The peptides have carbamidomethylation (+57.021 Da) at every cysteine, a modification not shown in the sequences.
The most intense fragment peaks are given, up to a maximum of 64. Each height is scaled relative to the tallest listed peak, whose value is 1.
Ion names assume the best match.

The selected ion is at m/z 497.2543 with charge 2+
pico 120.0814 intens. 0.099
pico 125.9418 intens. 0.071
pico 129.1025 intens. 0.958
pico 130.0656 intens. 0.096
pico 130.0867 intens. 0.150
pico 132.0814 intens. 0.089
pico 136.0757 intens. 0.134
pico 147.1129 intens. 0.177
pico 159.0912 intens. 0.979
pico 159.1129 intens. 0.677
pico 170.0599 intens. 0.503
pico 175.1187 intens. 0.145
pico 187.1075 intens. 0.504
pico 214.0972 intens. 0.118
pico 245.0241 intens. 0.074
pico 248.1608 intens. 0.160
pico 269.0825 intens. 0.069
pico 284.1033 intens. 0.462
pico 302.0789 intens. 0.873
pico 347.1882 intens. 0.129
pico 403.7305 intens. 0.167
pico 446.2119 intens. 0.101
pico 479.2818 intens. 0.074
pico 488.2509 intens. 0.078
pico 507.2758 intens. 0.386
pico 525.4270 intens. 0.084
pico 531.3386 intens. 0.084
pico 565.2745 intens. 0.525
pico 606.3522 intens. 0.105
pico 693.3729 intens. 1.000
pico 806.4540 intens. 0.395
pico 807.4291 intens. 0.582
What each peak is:
- 147.1129: y1 +K
- 248.1608: y2 +T
- 507.2758: y5 +STA
- 606.3522: y6 +V
- 693.3729: y7 +S
- 347.1882: y7^2+
- 807.4291: y8 +N
- 129.1025: y1-H2O
- 130.0867: y1-NH3
- 284.1033: b2-NH3
- 488.2509: precursor-H2O^2+
- 159.1129: int. SV-CO
- 187.1075: int. SV
- 159.0912: imm. W
Putative peptide: WNSVSTATK
Confidence in the match: 0.99
Modifications: none; Molecular formula: C43H68N12O15; Calculated mass: 992.4927 Da; Intensity explained: 63%; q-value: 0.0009; Precursor neutral mass: 992.494 Da; Residues the ladder does not order: S5-A7

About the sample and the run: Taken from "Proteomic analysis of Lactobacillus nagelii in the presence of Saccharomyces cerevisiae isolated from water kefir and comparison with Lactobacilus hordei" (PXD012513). Sample details: organism: Liquorilactobacillus hordei; strain: TMW 1.1822; material: whole culture cells; treatment: none (single culture); time: 10 hour; medium: water kefir medium. Digest: trypsin. Acquisition: HCD on Q Exactive HF.